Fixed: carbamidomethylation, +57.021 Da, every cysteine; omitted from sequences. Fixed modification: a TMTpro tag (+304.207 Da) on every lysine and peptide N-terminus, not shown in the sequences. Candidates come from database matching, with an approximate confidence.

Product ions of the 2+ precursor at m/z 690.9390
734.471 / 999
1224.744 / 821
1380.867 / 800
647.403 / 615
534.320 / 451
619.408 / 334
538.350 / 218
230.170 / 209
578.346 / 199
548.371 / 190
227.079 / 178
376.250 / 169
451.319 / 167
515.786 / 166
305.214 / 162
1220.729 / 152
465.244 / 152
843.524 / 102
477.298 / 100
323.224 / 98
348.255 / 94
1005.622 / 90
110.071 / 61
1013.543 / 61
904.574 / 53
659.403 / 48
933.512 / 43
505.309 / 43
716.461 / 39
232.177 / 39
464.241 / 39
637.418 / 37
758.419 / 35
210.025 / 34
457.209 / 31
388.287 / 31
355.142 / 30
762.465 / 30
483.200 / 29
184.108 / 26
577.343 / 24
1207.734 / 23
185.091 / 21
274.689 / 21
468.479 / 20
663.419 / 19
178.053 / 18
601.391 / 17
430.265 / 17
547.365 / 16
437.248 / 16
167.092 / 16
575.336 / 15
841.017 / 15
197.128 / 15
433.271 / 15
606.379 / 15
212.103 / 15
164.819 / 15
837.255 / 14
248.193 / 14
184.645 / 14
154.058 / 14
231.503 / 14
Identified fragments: PV internal (197.13); cleaved tag (305.21); a1 (348.26); b1 (376.25); y1 (451.32); b2 (477.30); b3 (534.32); y2 (538.35); y3-H2O (619.41); y3 (637.42); b4 (647.40); y4-H2O (716.46); y4 (734.47); b6 (843.52); y6 (904.57); y7 (1005.62); precursor (1380.87)
Top hit: ATGIPVSK
Assignment confidence: firm, 99%
Error: +0.1 ppm; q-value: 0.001; Precursor neutral mass: 1379.863 Da

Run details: Digestion was done with trypsin. Instrument = Orbitrap Exploris 480. The peak lists were processed by MaxQuant, which moves fragments of known charge to their 1+ m/z.